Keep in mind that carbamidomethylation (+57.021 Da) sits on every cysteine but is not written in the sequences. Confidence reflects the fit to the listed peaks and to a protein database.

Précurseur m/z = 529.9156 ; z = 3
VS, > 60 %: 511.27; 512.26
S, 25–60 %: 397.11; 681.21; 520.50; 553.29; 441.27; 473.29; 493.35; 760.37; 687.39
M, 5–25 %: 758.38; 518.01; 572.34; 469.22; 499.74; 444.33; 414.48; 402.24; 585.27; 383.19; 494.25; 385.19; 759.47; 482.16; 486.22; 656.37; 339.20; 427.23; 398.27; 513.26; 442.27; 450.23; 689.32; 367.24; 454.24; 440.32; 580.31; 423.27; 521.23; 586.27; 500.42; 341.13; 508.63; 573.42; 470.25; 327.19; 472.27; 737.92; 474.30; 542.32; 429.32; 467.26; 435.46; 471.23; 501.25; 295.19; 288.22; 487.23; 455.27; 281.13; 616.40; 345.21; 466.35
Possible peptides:
1. ITDVIM[Oxidation]AFQAM[Oxidation]CR, 99%
Theoretical neutral mass: 1586.7255 Da
Bond coverage: 9 of 12
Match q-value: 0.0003
Protein match: Myosin-11 (MYH11, P35749)
Position in protein: 786-798
Organism: Homo sapiens
Neutral mass: 1586.725 Da
Residues the ladder does not order: D3-V4, M11-R13
Fragment assignments: 345.21 is b6++, 429.32 is b4, 450.23 is y7++, 454.24 is b8++, 482.16 is y3, 542.32 is b5, 553.29 is y4, 580.31 is y9++, 681.21 is y5, 687.39 is y11++, 689.32 is b6, 737.92 is y12++, 760.37 is b7

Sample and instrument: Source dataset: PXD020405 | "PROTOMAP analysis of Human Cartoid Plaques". Taxonomy: Homo sapiens. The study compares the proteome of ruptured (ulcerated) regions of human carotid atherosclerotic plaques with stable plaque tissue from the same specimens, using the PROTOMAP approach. Sample details: material: carotid atherosclerotic plaque tissue; clinical group: carotid atherosclerosis; method: SDS-PAGE in-gel tryptic digest, label-free LC-MS/MS; fraction: gel band 2. Proteins were proteolysed with trypsin. How were the ions fragmented? By CID. Low-resolution MS/MS; allow 0.5 m/z on fragment masses.